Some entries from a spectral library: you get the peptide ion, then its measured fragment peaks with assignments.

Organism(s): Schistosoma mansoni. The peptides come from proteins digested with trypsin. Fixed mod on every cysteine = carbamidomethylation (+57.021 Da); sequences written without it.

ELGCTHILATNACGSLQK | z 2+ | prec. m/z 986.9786
(175.119) 1000
(698.289) 951 b6+
(811.377) 934 b7+
(680.279) 895 b6-H2O+
(670.296) 692 a6+
(147.112) 620 y1+
(1163.582) 610
(201.123) 577
(258.143) 573 y2-NH3+
(783.379) 571 a7+
(136.073) 491
(978.475) 448 y9+
(924.461) 432 b8+
(215.138) 429 a2+
(858.371) 411
(229.117) 394
(699.301) 378
(1049.493) 373 y10+
(445.192) 362
(240.134) 355
(216.097) 337
(793.369) 333 b15++
(138.055) 317
(242.149) 306
(197.129) 289
(243.133) 282 b2+
(979.450) 268
(944.516) 266
(217.082) 250
(223.155) 247
(225.123) 245 b2-H2O+
(902.648) 235
(1568.696) 228 b15-NH3+
(257.160) 222 y2-H2O+
(933.134) 221
(1013.562) 221
(1300.733) 221
(763.382) 218 y7+
(251.149) 209
(1162.590) 204 y11+
(345.213) 203
(969.482) 201
(1088.472) 197
(906.459) 189 b8-H2O+
(388.254) 188 y3+
(851.507) 185
(300.155) 181 b3+
(995.511) 178 b9+
(427.181) 177
(931.057) 176
(1455.621) 174
(275.170) 172 y2+
(1312.722) 172
(204.086) 171
(652.287) 171
(1164.549) 170
(943.491) 170
(1276.667) 169
(1275.697) 169 y12+
(288.202) 168
(473.308) 167
(1043.087) 165
(768.361) 160
(329.182) 160 int(SLQ)
Confidence: high